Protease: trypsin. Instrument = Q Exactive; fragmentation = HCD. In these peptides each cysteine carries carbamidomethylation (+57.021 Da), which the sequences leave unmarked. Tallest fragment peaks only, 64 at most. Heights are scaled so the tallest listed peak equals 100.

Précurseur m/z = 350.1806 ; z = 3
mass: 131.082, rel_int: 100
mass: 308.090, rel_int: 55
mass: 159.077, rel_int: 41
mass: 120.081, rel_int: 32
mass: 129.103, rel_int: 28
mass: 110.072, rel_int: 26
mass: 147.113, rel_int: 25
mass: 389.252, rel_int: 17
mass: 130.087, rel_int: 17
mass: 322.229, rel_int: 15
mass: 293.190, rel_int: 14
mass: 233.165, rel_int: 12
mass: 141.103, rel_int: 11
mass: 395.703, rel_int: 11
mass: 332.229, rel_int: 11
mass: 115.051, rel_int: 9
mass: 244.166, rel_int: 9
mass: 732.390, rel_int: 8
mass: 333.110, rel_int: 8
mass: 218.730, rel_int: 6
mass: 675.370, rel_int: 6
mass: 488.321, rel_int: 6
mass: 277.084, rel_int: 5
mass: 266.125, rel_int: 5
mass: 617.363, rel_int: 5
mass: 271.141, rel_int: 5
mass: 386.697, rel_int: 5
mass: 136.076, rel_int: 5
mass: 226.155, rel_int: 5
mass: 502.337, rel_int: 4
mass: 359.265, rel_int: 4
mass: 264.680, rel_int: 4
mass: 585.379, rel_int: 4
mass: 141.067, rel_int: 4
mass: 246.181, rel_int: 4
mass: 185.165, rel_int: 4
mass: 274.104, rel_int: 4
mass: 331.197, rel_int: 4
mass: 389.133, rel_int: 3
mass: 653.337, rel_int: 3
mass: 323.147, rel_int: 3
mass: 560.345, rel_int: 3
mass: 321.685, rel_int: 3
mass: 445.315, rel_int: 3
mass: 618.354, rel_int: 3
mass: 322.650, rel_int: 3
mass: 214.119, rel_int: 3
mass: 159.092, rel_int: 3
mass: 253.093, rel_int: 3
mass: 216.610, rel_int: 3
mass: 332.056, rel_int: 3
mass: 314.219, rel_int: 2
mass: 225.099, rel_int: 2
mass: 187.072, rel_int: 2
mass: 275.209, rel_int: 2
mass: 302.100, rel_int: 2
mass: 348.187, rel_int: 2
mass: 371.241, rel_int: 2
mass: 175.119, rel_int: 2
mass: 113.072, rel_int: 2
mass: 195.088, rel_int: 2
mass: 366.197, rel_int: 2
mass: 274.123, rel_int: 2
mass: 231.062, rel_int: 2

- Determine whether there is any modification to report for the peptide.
  Yes, this peptide carries a diglycine remnant of ubiquitin on K8.

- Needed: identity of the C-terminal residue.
  It is lysine (K).

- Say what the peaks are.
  [(129.10, "y1-H2O"), (130.09, "y1-NH3"), (131.08, "a2"), (141.07, "b2-H2O"), (147.11, "y1"), (159.08, "b2"), (274.10, "SAD internal"), (302.10, "ADD internal"), (371.24, "y2-H2O"), (389.13, "SADD internal"), (389.25, "y2"), (502.34, "y3"), (617.36, "y4"), (732.39, "y5")]

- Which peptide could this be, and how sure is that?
  1. SASADDIK[GG]K 0.99